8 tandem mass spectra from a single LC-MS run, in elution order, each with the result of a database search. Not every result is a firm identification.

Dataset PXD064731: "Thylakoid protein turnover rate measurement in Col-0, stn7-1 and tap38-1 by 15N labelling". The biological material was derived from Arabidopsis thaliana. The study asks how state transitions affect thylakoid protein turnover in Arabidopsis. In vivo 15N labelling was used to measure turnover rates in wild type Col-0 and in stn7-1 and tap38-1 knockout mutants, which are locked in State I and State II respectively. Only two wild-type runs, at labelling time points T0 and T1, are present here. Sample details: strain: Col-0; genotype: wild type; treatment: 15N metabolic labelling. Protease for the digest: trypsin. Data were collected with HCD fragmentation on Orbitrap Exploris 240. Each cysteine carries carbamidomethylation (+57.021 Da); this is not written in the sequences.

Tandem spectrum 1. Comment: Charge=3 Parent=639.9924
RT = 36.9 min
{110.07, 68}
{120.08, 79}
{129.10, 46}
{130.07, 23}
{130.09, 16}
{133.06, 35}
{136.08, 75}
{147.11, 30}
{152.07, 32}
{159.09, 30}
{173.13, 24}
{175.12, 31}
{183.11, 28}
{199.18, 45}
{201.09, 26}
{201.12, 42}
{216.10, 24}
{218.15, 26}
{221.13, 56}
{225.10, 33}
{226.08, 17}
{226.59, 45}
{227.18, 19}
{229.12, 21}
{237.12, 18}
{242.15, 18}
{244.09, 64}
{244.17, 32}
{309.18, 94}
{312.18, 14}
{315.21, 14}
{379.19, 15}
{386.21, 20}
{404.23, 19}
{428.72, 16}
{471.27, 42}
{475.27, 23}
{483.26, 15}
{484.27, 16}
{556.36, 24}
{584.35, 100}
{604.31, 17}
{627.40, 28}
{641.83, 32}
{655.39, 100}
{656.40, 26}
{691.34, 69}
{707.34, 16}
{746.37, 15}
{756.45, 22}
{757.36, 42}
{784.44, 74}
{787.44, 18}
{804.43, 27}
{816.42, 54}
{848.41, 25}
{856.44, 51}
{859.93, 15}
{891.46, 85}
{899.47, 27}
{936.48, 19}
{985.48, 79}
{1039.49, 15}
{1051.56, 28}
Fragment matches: 147.11 (y1) | 218.15 (y2) | 404.23 (y3) | 475.27 (y4) | 604.31 (y5) | 691.34 (y6) | 804.43 (y7) | 891.46 (y8) | 471.27 (b5) | 584.35 (b6) | 655.39 (b7) | 784.44 (b8) | 899.47 (b9) | 129.10 (y1-H2O) | 130.09 (y1-NH3) | 201.12 (y2-NH3) | 120.08 (b2-NH3²⁺) | 556.36 (a6) | 627.40 (a7) | 216.10 (SAG internal) | 242.15 (AGL internal) | 159.09 (immonium W)
Putative peptide: RVSAGLAEN(+0.98)QSLSEAWAK - fairly high, 90%; or RVSAGLAENQ(+0.98)SLSEAWAK - very low, 5%
The peaks do not settle the modification site.

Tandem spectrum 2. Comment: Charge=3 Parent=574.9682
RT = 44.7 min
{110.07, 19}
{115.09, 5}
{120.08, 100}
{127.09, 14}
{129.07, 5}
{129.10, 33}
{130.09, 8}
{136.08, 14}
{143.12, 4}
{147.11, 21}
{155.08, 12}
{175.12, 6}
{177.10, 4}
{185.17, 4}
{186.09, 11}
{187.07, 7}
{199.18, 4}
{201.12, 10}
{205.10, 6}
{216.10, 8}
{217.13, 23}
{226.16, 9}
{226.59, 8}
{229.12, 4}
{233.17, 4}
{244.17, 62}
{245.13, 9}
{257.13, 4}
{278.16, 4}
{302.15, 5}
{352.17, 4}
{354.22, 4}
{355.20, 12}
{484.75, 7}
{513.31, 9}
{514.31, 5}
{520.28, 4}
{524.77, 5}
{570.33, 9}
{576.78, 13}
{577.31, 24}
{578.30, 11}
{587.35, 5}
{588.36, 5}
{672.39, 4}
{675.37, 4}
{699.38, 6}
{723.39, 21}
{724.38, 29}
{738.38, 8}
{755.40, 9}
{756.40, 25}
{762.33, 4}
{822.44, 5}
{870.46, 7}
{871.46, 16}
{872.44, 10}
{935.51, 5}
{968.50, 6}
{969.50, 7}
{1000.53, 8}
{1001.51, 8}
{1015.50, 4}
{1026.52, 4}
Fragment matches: 147.11 (y1) | 244.17 (y2) | 520.28 (y4) | 577.31 (y5) | 724.38 (y6) | 871.46 (y7) | 968.50 (y8) | 484.75 (y8²⁺) | 513.31 (b5) | 570.33 (b6) | 755.40 (b8) | 129.10 (y1-H2O) | 130.09 (y1-NH3) | 226.16 (y2-H2O) | 355.20 (y3-H2O) | 738.38 (b8-NH3) | 257.13 (AGQ internal) | 302.15 (GPF internal) | 352.17 (FFG internal) | 120.08 (immonium F) | 969.50 (y8+i)
Putative peptide: KLEAAGQGPFFGFQ(+0.98)PK - medium, 80%; or anything else - very low, 20%

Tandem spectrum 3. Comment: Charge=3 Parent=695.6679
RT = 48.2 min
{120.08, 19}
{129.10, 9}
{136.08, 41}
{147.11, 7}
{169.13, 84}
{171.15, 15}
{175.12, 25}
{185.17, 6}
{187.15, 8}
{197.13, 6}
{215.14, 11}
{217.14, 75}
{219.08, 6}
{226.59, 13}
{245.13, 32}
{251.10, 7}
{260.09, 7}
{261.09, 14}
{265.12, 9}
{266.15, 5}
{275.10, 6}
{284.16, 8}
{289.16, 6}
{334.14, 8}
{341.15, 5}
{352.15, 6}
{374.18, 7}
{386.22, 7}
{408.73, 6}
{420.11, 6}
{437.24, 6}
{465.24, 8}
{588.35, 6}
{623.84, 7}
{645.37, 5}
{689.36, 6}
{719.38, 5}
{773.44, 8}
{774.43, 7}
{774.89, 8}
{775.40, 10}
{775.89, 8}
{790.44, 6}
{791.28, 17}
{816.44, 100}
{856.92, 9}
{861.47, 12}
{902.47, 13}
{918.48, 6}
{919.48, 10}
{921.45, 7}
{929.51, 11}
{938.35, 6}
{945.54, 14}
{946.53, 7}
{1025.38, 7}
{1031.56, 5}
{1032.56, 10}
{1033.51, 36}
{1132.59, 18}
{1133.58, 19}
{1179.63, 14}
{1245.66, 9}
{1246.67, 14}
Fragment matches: 175.12 (y1) | 645.37 (y5) | 773.44 (y6) | 902.47 (y7) | 1033.51 (y8) | 1132.59 (y9) | 1245.66 (y10) | 774.89 (y13²⁺) | 245.13 (b2) | 374.18 (b3) | 217.14 (a2) | 136.08 (immonium Y)
Putative peptide: LMEYGN(+0.98)MLVMEQENVKR - fairly high, 90%

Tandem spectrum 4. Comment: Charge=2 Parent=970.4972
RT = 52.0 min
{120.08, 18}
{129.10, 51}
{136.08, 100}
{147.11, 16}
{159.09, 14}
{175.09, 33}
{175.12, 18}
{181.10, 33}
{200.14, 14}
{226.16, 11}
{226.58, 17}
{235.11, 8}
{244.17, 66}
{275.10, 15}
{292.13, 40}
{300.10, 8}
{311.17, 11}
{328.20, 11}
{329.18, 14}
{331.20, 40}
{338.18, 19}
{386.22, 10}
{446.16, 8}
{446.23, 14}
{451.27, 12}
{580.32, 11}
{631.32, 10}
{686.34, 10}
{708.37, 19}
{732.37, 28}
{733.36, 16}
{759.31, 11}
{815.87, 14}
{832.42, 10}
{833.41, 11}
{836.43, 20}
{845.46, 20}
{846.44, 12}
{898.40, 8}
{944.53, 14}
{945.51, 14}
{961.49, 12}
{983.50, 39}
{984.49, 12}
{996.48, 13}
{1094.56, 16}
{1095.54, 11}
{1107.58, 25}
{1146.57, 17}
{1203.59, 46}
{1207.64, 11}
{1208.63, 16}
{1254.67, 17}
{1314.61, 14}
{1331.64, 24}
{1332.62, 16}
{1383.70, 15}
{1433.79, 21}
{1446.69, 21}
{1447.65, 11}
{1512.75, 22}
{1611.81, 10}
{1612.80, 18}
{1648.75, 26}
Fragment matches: 147.11 (y1) | 244.17 (y2) | 331.20 (y3) | 631.32 (y5) | 732.37 (y6) | 845.46 (y7) | 944.53 (y8) | 1107.58 (y9) | 1254.67 (y10) | 1383.70 (y11) | 1512.75 (y12) | 1611.81 (y13) | 200.14 (b2) | 329.18 (b3) | 686.34 (b6) | 833.41 (b7) | 996.48 (b8) | 1095.54 (b9) | 1208.63 (b10) | 129.10 (y1-H2O) | 226.16 (y2-H2O) | 311.17 (b3-H2O) | 961.49 (precursor-H2O²⁺) | 120.08 (immonium F) | 136.08 (immonium Y) | 159.09 (immonium W)
Putative peptide: KAQ(+0.98)VEEFYVITWNSPK - fairly high, 95%

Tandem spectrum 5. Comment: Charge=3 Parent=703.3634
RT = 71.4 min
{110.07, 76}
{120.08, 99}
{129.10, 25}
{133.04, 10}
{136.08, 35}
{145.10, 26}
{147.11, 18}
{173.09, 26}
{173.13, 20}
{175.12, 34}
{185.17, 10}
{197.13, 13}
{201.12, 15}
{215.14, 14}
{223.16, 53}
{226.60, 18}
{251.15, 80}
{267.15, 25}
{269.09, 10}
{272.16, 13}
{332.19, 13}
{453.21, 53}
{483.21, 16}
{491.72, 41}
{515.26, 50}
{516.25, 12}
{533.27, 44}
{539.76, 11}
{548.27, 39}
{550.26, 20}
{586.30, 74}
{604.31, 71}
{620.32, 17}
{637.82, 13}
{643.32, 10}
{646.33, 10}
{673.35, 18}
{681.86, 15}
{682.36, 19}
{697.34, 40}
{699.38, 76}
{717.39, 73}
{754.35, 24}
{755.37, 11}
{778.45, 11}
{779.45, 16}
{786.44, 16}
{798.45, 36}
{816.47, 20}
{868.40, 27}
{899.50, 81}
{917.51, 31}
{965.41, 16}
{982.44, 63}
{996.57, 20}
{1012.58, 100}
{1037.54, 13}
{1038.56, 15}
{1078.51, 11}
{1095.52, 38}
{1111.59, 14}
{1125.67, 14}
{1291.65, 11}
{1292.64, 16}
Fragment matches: -
Putative peptide: none found

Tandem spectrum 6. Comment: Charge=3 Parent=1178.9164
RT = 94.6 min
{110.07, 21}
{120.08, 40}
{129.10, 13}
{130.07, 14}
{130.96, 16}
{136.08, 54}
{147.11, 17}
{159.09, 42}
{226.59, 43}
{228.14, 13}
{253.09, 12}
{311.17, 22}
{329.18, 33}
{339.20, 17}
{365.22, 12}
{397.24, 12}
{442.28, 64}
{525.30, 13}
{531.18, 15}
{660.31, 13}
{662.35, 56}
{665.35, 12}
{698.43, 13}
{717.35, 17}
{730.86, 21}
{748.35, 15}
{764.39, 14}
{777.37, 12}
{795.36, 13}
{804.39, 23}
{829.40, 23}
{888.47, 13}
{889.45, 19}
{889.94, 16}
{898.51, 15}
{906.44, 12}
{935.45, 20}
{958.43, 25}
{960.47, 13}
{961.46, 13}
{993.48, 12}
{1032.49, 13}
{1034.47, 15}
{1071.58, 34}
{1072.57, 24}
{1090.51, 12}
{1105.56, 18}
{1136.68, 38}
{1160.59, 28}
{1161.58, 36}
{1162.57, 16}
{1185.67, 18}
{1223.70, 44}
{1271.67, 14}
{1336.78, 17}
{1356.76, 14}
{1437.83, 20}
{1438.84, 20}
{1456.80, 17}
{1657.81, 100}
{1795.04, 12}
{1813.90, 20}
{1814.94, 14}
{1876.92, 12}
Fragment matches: 147.11 (y1) | 795.36 (y6) | 958.43 (y7) | 1657.81 (y14) | 829.40 (y14²⁺) | 1813.90 (y16) | 253.09 (b2) | 531.18 (b4) | 1090.51 (b9) | 730.86 (b12²⁺) | 804.39 (b13²⁺) | 889.45 (b15²⁺) | 1876.92 (b16) | 129.10 (y1-H2O) | 110.07 (immonium H) | 120.08 (immonium F) | 136.08 (immonium Y) | 159.09 (immonium W)
Putative peptide: HDDYKFNGLAWLFLGVPTTSSLLYQEEFDK at M+1 - fairly high, 90%

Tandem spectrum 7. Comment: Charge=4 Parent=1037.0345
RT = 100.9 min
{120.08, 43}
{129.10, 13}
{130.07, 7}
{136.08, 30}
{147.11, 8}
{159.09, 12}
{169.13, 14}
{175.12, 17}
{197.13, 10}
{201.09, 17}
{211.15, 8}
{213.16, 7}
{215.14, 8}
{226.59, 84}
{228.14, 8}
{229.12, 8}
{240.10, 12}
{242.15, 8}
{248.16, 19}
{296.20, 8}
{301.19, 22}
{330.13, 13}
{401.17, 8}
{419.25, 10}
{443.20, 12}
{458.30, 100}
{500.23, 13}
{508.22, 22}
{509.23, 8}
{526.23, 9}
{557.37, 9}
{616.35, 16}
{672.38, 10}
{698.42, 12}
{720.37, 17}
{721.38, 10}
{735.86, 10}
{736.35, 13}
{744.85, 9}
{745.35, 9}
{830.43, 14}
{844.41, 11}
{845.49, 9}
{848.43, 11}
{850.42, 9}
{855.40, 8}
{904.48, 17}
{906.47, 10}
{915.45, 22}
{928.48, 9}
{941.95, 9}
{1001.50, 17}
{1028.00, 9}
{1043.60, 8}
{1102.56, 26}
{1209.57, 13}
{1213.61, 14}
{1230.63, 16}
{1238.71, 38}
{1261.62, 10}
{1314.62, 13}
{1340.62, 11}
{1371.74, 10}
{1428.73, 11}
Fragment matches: 147.11 (y1) | 248.16 (y2) | 458.30 (y4) | 557.37 (y5) | 672.38 (y6) | 1001.50 (y9) | 1102.56 (y10) | 1230.63 (y11) | 201.09 (b2) | 330.13 (b3) | 401.17 (b4) | 500.23 (b5) | 850.42 (b16²⁺) | 129.10 (y1-H2O) | 1213.61 (y11-NH3) | 120.08 (immonium F) | 136.08 (immonium Y)
Putative peptide: AQ(+0.98)EAVVNGRPFSETLVEVLYNINEQLQTDDVDVPLTK - fairly high, 90%

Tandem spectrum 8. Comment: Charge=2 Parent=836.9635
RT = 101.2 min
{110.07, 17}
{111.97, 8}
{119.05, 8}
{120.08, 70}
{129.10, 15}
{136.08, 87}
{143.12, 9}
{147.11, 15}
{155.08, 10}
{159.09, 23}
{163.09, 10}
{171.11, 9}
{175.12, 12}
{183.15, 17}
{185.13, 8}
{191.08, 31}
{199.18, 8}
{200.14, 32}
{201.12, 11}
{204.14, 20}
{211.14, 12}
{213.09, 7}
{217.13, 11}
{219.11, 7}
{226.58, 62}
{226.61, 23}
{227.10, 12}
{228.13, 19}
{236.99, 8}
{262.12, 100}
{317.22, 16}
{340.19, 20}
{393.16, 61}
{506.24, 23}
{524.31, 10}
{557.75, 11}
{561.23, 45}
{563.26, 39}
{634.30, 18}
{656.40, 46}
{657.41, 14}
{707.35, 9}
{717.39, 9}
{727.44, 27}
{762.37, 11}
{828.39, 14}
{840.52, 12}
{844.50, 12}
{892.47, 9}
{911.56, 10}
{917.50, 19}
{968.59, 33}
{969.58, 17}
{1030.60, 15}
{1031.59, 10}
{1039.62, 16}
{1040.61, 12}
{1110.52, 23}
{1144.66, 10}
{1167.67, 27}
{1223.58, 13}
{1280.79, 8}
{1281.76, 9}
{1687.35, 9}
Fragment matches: 147.11 (y1) | 204.14 (y2) | 317.22 (y3) | 656.40 (y6) | 727.44 (y7) | 840.52 (y8) | 911.56 (y9) | 968.59 (y10) | 1039.62 (y11) | 1167.67 (y13) | 191.08 (b1) | 262.12 (b2) | 393.16 (b3) | 506.24 (b4) | 563.26 (b5) | 634.30 (b6) | 762.37 (b8) | 129.10 (y1-H2O) | 163.09 (a1) | 143.12 (LG-CO internal) | 171.11 (LG internal) | 185.13 (AI internal) | 227.10 (PE internal) | 340.19 (PEI internal) | 120.08 (immonium F)
Putative peptide: (+43.01)-FAMLGAAGAIAPEILGK - fairly high, 90%